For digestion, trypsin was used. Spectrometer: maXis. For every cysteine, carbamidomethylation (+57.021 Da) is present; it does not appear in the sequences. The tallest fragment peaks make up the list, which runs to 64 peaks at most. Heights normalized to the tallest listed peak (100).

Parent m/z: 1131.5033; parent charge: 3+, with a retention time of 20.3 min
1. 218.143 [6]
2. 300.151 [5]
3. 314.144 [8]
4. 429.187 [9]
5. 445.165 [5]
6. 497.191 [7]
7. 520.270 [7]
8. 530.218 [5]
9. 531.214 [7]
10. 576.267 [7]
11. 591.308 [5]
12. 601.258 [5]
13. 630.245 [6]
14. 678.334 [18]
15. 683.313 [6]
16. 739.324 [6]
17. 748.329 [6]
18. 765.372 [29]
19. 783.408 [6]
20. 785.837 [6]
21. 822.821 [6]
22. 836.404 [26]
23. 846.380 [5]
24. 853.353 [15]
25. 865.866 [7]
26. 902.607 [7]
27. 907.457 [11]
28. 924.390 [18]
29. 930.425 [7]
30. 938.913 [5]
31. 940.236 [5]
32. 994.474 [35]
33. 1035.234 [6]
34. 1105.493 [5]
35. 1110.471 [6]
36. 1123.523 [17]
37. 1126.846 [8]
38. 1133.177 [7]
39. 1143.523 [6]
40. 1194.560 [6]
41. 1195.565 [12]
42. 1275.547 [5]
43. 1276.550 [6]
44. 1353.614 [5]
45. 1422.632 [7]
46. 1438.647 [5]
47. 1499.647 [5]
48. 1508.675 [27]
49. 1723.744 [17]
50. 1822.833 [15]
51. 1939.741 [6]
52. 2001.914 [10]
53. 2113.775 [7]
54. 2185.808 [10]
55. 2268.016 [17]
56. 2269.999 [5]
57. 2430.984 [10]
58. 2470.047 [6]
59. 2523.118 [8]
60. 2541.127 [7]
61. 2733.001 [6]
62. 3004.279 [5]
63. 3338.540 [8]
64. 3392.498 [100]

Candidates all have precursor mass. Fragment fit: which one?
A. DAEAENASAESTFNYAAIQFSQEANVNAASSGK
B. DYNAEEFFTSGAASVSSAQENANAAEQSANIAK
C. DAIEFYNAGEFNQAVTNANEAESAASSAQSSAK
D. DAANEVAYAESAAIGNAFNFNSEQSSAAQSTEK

C

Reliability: 0.99
Matched peaks:
  520.270 y(5)
  591.308 y(6)
  678.334 y(7)
  765.372 y(8)
  836.404 y(9)
  907.457 y(10)
  994.474 y(11)
  1123.523 y(12)
  1194.560 y(13)
  1508.675 y(16)
  1723.744 y(18)
  1822.833 y(19)
  300.151 b(3)
  576.267 b(5)
  739.324 b(6)
  1110.471 b(10)
  1499.647 b(13)
  2269.999 b(21)
  1105.493 y(12)-H2O
  938.913 y(20)-NH3^2
  2523.118 y(26)-NH3
  3392.498 precursor
  314.144 internal NQA